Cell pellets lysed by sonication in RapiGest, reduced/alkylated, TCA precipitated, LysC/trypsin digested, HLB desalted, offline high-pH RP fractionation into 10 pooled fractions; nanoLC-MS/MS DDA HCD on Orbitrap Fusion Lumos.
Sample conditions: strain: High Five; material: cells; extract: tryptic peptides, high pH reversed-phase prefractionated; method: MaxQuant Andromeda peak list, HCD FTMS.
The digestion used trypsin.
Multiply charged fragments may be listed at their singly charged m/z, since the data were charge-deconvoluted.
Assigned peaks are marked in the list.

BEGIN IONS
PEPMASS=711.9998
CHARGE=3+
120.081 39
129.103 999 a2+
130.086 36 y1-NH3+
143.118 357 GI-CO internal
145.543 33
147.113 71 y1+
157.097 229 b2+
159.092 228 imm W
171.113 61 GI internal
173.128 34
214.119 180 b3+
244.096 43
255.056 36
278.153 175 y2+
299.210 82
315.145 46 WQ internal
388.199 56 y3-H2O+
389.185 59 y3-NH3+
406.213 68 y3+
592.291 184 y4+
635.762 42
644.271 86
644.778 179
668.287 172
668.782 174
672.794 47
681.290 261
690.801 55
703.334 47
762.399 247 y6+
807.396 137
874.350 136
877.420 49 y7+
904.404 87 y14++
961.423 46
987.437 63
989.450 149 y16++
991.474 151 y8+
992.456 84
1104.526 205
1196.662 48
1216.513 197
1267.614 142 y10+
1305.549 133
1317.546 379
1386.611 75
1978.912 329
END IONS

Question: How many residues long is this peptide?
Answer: Residue count: 18.

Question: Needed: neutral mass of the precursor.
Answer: That works out to 2132.978 Da: (m/z − 1.00728) × 3.

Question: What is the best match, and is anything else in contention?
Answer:
1) GVGIENC(+57.02)HYLNDGLWQMK, 0.99

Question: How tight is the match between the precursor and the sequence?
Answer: Using the theoretical m/z of 711.9997, one obtains an error of +0.2 ppm.

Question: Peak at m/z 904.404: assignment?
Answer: You are looking at y14++ at m/z 904.404, which corresponds to the last 14 residues (ENCHYLNDGLWQMK), charge 2+.

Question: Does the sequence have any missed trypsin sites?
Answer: No, none.